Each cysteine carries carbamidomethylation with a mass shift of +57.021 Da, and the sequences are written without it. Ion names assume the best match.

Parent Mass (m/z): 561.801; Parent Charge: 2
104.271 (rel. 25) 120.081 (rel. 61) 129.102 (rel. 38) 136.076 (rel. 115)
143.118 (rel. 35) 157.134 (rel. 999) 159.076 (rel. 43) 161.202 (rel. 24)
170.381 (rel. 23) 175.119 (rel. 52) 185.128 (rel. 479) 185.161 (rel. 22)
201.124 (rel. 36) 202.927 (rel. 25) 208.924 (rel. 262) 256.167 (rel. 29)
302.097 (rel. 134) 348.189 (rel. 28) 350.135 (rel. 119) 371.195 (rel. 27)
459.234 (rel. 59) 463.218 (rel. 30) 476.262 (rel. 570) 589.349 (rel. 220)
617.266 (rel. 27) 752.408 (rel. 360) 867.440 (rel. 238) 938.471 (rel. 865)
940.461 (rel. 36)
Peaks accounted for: 157.134 a2; 938.471 y8; 476.262 y4; 185.128 b2; 752.408 y6; 867.440 y7; 589.349 y5; 350.135 internal ADY; 136.076 immonium Y; 120.081 immonium F; 459.234 y4-NH3; 175.119 y1; 463.218 internal IADY; 256.167 b3; 371.195 b4
Candidate peptides:
1) AIADYLPGFR (prob. 99%)
PTMs: none
Explained intensity: 85%
Bonds covered: 6 of 9
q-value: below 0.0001
Protein match: NAD-dependent dehydratase (BSQ49_09885, A0A3S6QQY5)
Precursor neutral mass: 1121.587 Da
Stretches of unproven order: A1-I2, P7-F9

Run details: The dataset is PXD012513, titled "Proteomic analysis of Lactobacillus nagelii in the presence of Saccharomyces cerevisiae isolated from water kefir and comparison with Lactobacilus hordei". Cultures TCA-precipitated, acetone washed, urea lysis with glass-bead disruption, DTT reduction, chloroacetamide alkylation, trypsin digestion, C18 desalting; nanoLC C18 120 min gradient on Q Exactive HF, data-dependent HCD, label-free. The protein sample was treated with trypsin for digestion. Instrument and fragmentation method: Q Exactive HF, HCD.